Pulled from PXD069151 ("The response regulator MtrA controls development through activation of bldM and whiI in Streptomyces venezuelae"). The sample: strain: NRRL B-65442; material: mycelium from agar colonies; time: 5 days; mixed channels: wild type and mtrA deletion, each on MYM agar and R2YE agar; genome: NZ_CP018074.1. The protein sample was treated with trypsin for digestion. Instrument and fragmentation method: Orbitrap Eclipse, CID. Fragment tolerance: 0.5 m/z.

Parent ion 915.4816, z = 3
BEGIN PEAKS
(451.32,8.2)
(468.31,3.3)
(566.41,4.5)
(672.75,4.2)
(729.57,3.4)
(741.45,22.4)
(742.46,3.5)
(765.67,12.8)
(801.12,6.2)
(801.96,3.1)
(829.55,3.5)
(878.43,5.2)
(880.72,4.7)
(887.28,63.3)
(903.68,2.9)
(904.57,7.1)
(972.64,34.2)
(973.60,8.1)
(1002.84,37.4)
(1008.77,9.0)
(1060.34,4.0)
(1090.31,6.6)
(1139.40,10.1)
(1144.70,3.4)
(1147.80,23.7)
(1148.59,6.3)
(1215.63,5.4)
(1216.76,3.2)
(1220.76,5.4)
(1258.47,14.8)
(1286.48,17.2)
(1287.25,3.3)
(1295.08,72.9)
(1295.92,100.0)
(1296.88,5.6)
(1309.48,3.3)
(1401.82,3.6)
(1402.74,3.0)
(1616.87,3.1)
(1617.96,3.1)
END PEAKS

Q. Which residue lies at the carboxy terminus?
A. Lysine, K.

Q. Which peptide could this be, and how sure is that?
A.
1. [TMTpro]-YSADGLK[TMTpro]GEAGDGWYDK[TMTpro]: firm, 99%

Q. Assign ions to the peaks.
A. 451.32 -> y1, 468.31 -> b1, 566.41 -> y2, 729.57 -> y3, 741.45 -> b4, 742.46 -> b4 isotope, 765.67 -> b9 2+, 801.12 -> b10 2+, 829.55 -> b11 2+, 887.28 -> b12 2+, 972.64 -> y5, 973.60 -> y5 isotope, 1002.84 -> y13 2+, 1008.77 -> b14 2+, 1060.34 -> y14 2+, 1090.31 -> b15 2+, 1139.40 -> y16 2+, 1144.70 -> y7, 1147.80 -> b16 2+, 1215.63 -> y8, 1216.76 -> y8 isotope, 1401.82 -> y10, 1402.74 -> y10 isotope

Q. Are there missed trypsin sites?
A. Number missed: 1, directly after K7.

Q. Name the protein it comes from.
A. 2-aminoethylphosphonate ABC transporter substrate-binding protein (DEJ46_25355, A0A5P2AV02), residues 39 to 55.